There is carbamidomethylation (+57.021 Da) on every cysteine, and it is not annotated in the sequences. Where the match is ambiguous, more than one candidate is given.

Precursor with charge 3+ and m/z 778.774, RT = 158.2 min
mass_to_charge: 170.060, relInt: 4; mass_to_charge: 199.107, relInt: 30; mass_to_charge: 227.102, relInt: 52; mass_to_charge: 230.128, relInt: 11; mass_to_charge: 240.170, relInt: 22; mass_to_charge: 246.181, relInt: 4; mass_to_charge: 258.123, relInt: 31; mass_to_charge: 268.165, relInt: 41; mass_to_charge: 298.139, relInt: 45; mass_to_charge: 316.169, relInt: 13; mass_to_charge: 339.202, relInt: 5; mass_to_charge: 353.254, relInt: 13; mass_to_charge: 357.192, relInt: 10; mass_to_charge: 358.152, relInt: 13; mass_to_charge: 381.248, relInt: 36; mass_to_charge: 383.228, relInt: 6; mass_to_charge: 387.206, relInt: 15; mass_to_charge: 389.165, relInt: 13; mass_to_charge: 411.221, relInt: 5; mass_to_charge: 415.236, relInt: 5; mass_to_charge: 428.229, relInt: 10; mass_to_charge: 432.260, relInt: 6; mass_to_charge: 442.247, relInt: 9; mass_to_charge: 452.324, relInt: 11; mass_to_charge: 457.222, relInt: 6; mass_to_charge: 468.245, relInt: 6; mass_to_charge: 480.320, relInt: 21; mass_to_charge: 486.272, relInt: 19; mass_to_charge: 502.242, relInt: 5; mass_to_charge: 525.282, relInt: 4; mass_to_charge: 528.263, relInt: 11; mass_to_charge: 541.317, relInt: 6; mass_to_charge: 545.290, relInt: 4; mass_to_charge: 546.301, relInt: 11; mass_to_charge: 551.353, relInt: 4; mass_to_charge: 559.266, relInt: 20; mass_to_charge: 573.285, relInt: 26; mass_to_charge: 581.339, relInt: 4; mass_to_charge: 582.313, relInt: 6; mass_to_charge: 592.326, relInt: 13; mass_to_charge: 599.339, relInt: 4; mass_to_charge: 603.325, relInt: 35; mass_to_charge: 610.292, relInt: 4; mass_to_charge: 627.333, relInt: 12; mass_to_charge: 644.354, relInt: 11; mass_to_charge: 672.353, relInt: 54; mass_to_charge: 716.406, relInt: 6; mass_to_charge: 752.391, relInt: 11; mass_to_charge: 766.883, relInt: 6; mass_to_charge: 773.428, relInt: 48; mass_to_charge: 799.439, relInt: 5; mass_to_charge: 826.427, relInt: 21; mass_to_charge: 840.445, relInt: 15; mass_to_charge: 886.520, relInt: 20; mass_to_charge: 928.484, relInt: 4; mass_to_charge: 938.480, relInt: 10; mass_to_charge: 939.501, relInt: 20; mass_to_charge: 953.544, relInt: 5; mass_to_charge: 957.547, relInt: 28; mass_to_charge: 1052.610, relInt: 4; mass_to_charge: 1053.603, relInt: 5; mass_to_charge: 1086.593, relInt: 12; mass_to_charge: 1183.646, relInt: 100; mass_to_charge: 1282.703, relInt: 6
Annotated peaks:
246.181  y2
432.260  y3
546.301  y4
603.325  y5
716.406  y6
773.428  y7
886.520  y8
957.547  y9
1086.593  y10
1183.646  y11
592.326  y11++
1282.703  y12
258.123  b2
389.165  b3
502.242  b4
573.285  b5
672.353  b6
826.427  b8
939.501  b9
415.236  y3-NH3
230.128  a2
545.290  a5
644.354  a6
199.107  internal PE-CO
227.102  internal PE
268.165  internal AVP
298.139  internal PEA
316.169  internal AML
358.152  internal GNW
381.248  internal LAVP
387.206  internal AMLA
411.221  internal PEAL
468.245  internal PEALG
480.320  internal PGILV
Sequence: WAMLAVPGILVPEALGLGNWVK
Match probability: 99%
Mods: none | Calculated monoisotopic mass: 2333.2970 Da | Intensity explained: 75% | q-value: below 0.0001 | Order not shown by the fragments: W1-A2, P7-G8, V21-K22

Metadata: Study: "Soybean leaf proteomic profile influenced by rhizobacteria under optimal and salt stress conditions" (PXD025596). Organism(s): Glycine max. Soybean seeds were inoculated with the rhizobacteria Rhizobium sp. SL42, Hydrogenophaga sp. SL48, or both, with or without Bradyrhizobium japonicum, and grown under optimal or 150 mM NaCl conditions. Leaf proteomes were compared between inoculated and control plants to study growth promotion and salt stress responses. Leaf protein extracted with a plant total protein kit after methanol/acetone washes, tryptic digestion, shotgun LC-MS/MS on Orbitrap, Mascot search against soybean RefSeq. Sample details: material: leaf; setting: growth chamber, vermiculite; time: 28 days after planting. The digest was prepared with trypsin. Acquired on Q Exactive HF.